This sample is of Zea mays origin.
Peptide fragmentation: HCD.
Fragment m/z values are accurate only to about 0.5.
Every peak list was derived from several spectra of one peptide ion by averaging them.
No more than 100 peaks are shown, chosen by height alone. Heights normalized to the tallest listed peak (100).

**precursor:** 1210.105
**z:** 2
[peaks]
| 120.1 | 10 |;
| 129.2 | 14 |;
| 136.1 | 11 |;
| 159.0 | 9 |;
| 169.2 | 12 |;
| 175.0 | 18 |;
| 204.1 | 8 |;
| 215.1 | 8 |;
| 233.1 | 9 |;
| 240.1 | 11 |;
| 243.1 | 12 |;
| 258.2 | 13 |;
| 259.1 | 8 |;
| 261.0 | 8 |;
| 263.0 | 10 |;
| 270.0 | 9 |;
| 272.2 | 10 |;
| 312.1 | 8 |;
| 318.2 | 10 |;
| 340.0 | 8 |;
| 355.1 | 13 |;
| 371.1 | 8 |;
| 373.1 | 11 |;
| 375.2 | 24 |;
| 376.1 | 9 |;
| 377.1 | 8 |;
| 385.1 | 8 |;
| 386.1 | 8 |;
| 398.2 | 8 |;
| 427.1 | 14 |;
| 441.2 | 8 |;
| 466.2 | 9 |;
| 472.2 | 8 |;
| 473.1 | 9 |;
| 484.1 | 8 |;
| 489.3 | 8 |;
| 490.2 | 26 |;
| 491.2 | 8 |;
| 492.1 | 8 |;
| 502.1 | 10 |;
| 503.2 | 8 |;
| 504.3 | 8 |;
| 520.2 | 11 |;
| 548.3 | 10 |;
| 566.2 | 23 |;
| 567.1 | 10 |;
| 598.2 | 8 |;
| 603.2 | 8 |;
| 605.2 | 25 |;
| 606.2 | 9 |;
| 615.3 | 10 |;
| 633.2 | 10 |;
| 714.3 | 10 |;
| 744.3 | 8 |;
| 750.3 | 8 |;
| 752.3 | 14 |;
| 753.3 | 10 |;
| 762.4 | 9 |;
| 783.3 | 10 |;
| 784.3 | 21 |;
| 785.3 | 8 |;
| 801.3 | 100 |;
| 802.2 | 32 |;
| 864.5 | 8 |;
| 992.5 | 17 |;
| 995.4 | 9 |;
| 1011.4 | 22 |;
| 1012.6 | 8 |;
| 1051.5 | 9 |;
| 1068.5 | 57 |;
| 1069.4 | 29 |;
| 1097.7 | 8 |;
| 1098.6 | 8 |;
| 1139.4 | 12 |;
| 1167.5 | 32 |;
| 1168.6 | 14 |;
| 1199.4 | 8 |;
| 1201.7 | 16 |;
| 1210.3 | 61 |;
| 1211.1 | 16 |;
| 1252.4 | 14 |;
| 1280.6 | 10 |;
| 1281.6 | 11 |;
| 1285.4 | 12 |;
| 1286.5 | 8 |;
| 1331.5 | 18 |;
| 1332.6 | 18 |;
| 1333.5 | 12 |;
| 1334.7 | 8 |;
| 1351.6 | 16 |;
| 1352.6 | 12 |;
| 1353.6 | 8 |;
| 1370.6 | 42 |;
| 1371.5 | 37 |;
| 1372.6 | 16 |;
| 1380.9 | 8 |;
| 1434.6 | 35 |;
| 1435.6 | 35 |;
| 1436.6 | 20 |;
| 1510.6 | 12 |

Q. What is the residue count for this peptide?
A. 22 residues in total.

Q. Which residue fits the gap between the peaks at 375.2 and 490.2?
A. The gap equals 115.0 and corresponds to aspartate (D), which has a residue mass of 115.0.

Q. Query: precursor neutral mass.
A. (m/z − 1.00728) × 2 = 2418.195 Da.

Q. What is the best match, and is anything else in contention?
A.
  EKDFLETEFIVGPIPVDDGNGK (prob. 99%)

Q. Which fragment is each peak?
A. 204.1 -> y2, 318.2 -> y3, 375.2 -> y4, 490.2 -> y5, 605.2 -> y6, 801.3 -> y8, 1011.4 -> y10, 1068.5 -> y11, 1167.5 -> y12, 1280.6 -> y13, 714.3 -> y14++, 258.2 -> b2, 373.1 -> b3, 520.2 -> b4, 633.2 -> b5, 762.4 -> b6, 992.5 -> b8, 1139.4 -> b9, 1351.6 -> b11, 472.2 -> y5-H2O, 783.3 -> y8-H2O, 784.3 -> y8-NH3, 240.1 -> b2-H2O, 355.1 -> b3-H2O, 502.1 -> b4-H2O, 615.3 -> b5-H2O, 744.3 -> b6-H2O, 1051.5 -> y11-NH3 or b19++, 120.1 -> imm. F, 376.1 -> y4 13C, 491.2 -> y5 13C, 606.2 -> y6 13C, 785.3 -> y8-NH3 13C, 802.2 -> y8 13C, 1012.6 -> y10 13C, 1069.4 -> y11 13C, 1168.6 -> y12 13C, 1352.6 -> b11 13C

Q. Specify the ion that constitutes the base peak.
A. The peak at m/z 801.3 is the ion y8, which here means the last 8 residues (PVDDGNGK), charge 1+.

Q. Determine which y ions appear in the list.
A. y2, y3, y4, y5, y6, y8, y10, y11, y12, y13 and y14.